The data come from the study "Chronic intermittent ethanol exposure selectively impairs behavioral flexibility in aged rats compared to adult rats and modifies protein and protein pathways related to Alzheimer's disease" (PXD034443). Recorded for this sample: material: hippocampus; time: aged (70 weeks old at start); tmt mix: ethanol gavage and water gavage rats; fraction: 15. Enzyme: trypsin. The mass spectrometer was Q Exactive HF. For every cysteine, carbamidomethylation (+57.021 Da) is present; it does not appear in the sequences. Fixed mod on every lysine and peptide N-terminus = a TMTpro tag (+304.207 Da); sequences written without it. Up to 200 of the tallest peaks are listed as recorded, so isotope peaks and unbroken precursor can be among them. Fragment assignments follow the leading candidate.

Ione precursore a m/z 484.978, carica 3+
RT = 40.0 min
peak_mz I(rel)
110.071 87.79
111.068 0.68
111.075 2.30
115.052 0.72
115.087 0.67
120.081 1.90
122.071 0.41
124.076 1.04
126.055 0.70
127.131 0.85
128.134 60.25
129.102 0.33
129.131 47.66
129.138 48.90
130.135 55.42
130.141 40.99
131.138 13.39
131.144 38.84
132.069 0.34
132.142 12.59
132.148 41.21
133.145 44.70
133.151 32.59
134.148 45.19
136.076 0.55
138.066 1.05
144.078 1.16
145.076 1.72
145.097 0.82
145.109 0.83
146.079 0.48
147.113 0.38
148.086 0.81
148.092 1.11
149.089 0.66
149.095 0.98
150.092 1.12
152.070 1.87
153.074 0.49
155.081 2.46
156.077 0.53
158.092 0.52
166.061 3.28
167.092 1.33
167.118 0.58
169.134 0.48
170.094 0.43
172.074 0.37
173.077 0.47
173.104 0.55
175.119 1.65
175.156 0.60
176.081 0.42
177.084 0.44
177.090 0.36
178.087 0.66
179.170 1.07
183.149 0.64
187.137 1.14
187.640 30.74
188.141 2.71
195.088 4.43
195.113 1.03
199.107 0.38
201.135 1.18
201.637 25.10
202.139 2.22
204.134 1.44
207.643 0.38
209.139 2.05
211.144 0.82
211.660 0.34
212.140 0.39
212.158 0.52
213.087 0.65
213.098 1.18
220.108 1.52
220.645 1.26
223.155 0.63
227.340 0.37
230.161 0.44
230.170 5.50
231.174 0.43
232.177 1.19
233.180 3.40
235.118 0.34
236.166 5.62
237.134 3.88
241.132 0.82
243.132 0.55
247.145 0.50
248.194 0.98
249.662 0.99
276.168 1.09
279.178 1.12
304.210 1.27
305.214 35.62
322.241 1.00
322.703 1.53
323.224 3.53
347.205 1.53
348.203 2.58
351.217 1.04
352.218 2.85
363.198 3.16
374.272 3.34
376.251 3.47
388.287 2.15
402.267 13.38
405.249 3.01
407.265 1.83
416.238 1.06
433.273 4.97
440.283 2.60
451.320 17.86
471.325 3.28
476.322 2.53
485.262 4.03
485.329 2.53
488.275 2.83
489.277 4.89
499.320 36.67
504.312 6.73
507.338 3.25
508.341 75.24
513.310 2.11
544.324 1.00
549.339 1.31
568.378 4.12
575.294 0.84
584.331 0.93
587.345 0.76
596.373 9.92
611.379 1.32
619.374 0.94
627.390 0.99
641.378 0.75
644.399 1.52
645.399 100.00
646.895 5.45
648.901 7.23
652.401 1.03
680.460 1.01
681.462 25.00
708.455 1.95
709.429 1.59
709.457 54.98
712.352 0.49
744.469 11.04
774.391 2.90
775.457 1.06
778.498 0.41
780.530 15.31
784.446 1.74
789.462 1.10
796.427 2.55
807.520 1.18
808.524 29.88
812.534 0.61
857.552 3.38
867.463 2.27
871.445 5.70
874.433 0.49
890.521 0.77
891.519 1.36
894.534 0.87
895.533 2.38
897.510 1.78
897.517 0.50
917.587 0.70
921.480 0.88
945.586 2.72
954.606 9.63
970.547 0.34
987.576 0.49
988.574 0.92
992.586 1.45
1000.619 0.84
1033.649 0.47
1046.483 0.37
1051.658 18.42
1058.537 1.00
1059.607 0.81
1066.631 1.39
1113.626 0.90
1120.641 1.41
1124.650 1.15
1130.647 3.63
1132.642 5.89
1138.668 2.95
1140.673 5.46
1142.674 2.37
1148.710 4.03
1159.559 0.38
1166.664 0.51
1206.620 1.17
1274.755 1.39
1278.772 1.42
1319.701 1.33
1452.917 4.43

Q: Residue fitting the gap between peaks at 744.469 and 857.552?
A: With a residue mass of 113.084, leucine or isoleucine (L/I) matches the gap of 113.083.

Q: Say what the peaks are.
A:
y_3	645.399
imm H	110.071
y_2	508.341
reporter ion	128.134
reporter ion	130.135
b_4	709.457
reporter ion	129.138
reporter ion	129.131
reporter ion	134.148
reporter ion	133.145
reporter ion	132.148
reporter ion	130.141
reporter ion	131.144
b_2	499.320
intact tag	305.214
reporter ion	133.151
b_5	808.524
a_4	681.462
y_7	1051.658
y_1	451.320
a_5	780.530
reporter ion	131.138
b_1	402.267
reporter ion	132.142
y_4	744.469
b_3	596.373
y_6	954.606
internal-HG	195.088
precursor	1452.917
a_3	568.378
internal-VH	237.134
y_5	857.552
a_1	374.272
a_2	471.325
b_6	945.586
imm H 13C	111.075
internal-VH-CO	209.139
internal-PPLV	407.265
internal-HG-CO	167.092
internal-PP	195.113
internal-PPLVH	544.324
y_3-H2O	627.390
reporter ion	127.131
internal-PL	211.144
a_6	917.587
internal-PL-CO	183.149
internal-PP-CO	167.118

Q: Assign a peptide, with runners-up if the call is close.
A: PPPLVHGK
Probability correct: 99%

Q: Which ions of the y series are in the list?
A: y1, y2, y3, y4, y5, y6 and y7.

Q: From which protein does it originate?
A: Creatine kinase U-type, mitochondrial (Ckmt1, P25809), residues 410 to 417.